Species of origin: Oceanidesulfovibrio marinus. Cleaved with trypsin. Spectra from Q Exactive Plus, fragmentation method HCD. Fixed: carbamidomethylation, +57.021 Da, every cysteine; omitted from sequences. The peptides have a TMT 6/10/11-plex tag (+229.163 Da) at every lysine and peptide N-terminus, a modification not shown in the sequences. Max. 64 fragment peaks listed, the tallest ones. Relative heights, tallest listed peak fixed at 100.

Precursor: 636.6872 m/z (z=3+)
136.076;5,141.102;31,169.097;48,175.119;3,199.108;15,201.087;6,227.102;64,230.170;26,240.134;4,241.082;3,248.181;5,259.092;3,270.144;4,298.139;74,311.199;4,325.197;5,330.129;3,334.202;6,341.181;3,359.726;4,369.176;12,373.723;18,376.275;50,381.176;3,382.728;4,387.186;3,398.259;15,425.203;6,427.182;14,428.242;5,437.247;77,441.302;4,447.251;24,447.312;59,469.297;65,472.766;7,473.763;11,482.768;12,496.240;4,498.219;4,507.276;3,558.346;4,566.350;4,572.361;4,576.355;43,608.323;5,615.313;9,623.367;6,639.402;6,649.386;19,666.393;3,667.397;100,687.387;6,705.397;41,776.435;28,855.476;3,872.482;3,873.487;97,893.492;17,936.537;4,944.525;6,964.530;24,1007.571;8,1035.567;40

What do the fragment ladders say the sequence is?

Converting the precursor at m/z 636.6872 (3+) to neutral mass gives 1907.040 Da.

y series, read from the C-terminus, beginning at water plus a proton (19.018):
y1 376.275: +357.257 = K(+229.16)
y2 447.312: +71.037 = A
y3 576.355: +129.043 = E
y4 705.397: +129.042 = E
y5 776.435: +71.038 = A
y6 873.487: +97.052 = P
y7 944.525: +71.038 = A
From the final y ion to the full peptide (MH+): 963.52 = residues left unassigned

Here is the b series, read from the N-terminus and starting from a proton (1.007):
b2 398.259: +397.252 = a gap, perhaps A + P, after taking off the terminal +229.16
b3 469.297: +71.038 = A
b4 566.350: +97.053 = P
b5 667.397: +101.047 = T
b7 893.492: +226.095 = a gap, perhaps E + P
b8 964.530: +71.038 = A
b9 1035.567: +71.037 = A

These steps get as far as <gap 397.252>APT<gap 226.095>AAPAEEAK, leaving the gaps open.

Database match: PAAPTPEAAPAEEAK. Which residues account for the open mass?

- (tmt)-PA: calculated 397.253, observed 397.252
- PE: calculated 226.095, observed 226.095
The whole peptide comes to 1907.041 Da, against 1907.040 measured.

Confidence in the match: confident, 99%
Interpreted peaks: 376.275 = y1 +K | 447.312 = y2 +A | 576.355 = y3 +E | 705.397 = y4 +E | 776.435 = y5 +A | 873.487 = y6 +P | 437.247 = y6(2+) | 944.525 = y7 +A | 472.766 = y7(2+) | 398.259 = b2 +PA | 469.297 = b3 +A | 566.350 = b4 +P | 667.397 = b5 +T | 893.492 = b7 +PE | 964.530 = b8 +A | 1035.567 = b9 +A | 558.346 = y3-H2O | 687.387 = y4-H2O | 855.476 = y6-H2O | 428.242 = y6-H2O(2+) | 649.386 = b5-H2O | 441.302 = a3 | 639.402 = a5 | 936.537 = a8 | 1007.571 = a9 | 141.102 = internal-AP-CO | 169.097 = internal-AP | 199.108 = internal-PT | 201.087 = internal-EA | 227.102 = internal-PE | 240.134 = internal-AAP | 241.082 = internal-EE-H2O | 259.092 = internal-EE | 270.144 = internal-APT | 298.139 = internal-PEA | 330.129 = internal-AEE | 341.181 = internal-AAPT | 369.176 = internal-PEAA | 425.203 = internal-PTPE | 427.182 = internal-PAEE | 496.240 = internal-PTPEA | 498.219 = internal-PAEEA | 230.170 = whole tag